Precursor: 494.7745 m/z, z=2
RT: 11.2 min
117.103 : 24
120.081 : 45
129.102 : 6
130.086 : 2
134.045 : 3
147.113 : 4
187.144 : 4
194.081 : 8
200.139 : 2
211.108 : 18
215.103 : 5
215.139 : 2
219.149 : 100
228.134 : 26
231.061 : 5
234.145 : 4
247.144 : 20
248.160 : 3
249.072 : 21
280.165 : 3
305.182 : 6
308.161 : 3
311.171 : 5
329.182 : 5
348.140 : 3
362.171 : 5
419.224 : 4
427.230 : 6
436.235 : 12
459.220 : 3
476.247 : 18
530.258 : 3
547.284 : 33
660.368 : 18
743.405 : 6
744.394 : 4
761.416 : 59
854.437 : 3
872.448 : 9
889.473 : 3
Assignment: VQTLAGNGTK
Estimated probability: 0.99
Chemical formula: C41H73N13O15
Calculated mass: 987.5349 Da
Error: -0.5 ppm
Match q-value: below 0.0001
Observed mass: 987.534 Da
Ions assigned:
129.102  y1-H2O
130.086  y1-NH3
147.113  y1
187.144  int. TL-CO
200.139  a2
211.108  b2-NH3
215.139  int. TL
228.134  b2
248.160  y2
305.182  y3
311.171  b3-H2O
329.182  b3
419.224  y4
436.235  y9-H2O++
459.220  y5-NH3
476.247  y5
530.258  y6-NH3
547.284  y6
660.368  y7
743.405  y8-H2O
744.394  y8-NH3
761.416  y8
872.448  y9-NH3
889.473  y9

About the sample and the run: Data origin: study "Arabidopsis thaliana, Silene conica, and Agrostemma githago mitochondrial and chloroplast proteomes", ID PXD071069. The sample: organism: Arabidopsis thaliana; strain: Col-0; material: purified chloroplasts from rosette leaves; time: about 9 weeks after sowing; medium: potting mix, short day (10 h light); extract: PreOmics iST lysis, S-trap tryptic digest. Proteolysis was carried out with trypsin. Peptides were fragmented with HCD and the spectra were recorded on Q Exactive HF.